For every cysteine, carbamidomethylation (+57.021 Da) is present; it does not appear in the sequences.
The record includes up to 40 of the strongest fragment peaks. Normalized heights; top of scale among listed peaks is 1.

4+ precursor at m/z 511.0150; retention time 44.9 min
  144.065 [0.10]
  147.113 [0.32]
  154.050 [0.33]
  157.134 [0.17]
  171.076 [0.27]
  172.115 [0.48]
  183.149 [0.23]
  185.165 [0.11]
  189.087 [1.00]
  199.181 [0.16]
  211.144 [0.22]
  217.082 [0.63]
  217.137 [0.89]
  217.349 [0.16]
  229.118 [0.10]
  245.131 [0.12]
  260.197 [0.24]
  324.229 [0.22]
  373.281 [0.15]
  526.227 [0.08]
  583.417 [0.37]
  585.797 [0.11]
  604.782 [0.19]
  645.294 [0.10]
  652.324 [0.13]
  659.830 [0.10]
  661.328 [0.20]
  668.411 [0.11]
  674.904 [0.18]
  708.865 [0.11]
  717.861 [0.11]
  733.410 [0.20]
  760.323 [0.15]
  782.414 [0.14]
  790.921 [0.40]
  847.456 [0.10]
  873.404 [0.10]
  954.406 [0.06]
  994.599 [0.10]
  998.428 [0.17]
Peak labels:
y1 +K 147.113
y2 +L 260.197
y3 +L 373.281
y5 +PI 583.417
y13++ 733.410
y14++ +D 790.921
y15++ +I 847.456
b2 +SE 217.082
y14-NH3++ 782.414
a2 189.087
internal PIL 324.229
First choice: SEMIDSGTRQDHTPILLK
P(correct): 0.90
Alternatives: nothing close
Mods: none
Error: -0.0 ppm
Explained intensity: 41%
Cleavages seen: 8 of 17
Observed mass: 2040.031 Da

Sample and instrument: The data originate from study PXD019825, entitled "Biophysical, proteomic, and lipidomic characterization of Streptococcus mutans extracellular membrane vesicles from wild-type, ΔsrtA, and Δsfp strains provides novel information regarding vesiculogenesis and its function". The sample originates from Streptococcus mutans serotype C. Bligh and Dyer protein extraction, trypsin/Lys-C digestion, nanoLC on C18 with a 260 min gradient, Q Exactive HF Orbitrap, label-free, data-dependent acquisition. Sample details: material: cytoplasmic membrane; medium: Terleckyj defined medium; genotype: wild type. The digesting enzyme was trypsin. The mass spectrometer used for acquisition was Q Exactive HF.